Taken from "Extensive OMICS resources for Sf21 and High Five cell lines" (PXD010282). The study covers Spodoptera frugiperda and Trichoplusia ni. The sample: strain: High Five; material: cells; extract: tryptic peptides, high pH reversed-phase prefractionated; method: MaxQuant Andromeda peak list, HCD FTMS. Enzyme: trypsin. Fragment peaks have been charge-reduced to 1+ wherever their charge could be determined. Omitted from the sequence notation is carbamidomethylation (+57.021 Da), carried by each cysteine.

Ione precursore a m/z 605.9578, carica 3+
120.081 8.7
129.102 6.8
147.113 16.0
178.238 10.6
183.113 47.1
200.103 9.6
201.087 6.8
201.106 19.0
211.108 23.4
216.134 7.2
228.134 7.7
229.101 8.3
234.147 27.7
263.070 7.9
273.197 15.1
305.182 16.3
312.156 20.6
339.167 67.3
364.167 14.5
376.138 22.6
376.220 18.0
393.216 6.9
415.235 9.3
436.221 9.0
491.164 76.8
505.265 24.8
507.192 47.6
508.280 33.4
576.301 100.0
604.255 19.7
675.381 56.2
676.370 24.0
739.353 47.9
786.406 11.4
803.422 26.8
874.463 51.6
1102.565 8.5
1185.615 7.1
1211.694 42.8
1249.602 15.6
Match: (pyro)-QVQPMM(ox)DLAQVAEAASK [fair]; else (pyro)-QVQPM(ox)MDLAQVAEAASK [speculative]
From protein: Eukaryotic translation initiation factor 3 subunit F (LOC113506587, A0A7E5WWK3)
Fragment matches for the first candidate: 576.301 y(6); 491.164 internal PMM(ox)D; 339.167 b(3); 675.381 y(7); 874.463 y(9); 739.353 y(14)^2; 507.192 internal MM(ox)DL; 183.113 a(2); 234.147 y(2); 803.422 y(8); 505.265 y(5); 211.108 b(2); 376.138 internal PMM(ox); 201.106 internal PM-28; 376.220 y(4); 305.182 y(3); 147.113 y(1); 1249.602 y(12); 786.406 y(8)-17; 200.103 internal AQ; 436.221 b(4); 1102.565 y(11); 229.101 internal PM; 263.070 internal M(ox)D; 228.134 internal VQ; 216.134 y(2)-18; 1185.615 y(12)-64; 393.216 y(8)-18^2; 201.087 internal AE; 129.102 y(1)-18